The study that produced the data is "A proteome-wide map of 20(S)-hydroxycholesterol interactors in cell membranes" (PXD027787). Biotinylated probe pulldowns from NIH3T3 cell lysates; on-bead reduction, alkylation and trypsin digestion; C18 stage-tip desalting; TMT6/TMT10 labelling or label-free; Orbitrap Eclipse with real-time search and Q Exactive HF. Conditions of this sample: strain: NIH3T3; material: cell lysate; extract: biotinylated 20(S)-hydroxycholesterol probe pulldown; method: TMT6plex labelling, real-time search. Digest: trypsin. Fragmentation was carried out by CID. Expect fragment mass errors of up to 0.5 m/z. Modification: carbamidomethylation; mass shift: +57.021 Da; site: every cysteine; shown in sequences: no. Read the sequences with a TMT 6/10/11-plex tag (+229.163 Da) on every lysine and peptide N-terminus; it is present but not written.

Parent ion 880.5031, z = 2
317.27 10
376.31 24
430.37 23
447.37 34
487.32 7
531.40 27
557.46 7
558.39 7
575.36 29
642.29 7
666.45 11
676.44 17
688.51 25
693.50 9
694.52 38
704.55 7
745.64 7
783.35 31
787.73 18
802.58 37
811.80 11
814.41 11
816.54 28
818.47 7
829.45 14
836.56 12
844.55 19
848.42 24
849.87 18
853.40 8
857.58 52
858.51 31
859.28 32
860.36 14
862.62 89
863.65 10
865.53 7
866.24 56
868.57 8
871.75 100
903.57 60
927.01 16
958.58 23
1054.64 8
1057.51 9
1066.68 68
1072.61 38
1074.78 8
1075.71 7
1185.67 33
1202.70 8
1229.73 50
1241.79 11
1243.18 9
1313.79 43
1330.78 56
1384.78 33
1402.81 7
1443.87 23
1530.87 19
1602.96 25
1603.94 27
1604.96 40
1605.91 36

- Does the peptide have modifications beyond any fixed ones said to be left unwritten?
  No, nothing to report.

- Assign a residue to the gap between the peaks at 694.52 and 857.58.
  They sit 163.06 apart, and that matches tyrosine (Y) (residue mass 163.06).

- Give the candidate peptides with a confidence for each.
  1. SLTYYTNLQAK, 99%

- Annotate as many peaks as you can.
  317.27  b1
376.31  y1
430.37  b2
447.37  y2
531.40  b3
557.46  y3-H2O
558.39  y3-NH3
575.36  y3
666.45  a4
676.44  b4-H2O
688.51  y4
694.52  b4
802.58  y5
857.58  b5
858.51  b5 M+1
871.75  p-H2O++
903.57  y6
958.58  b6
1054.64  b7-H2O
1066.68  y7
1072.61  b7
1185.67  b8
1229.73  y8
1313.79  b9
1330.78  y9
1384.78  b10
1443.87  y10

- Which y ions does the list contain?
  y1, y2, y3, y4, y5, y6, y7, y8, y9 and y10.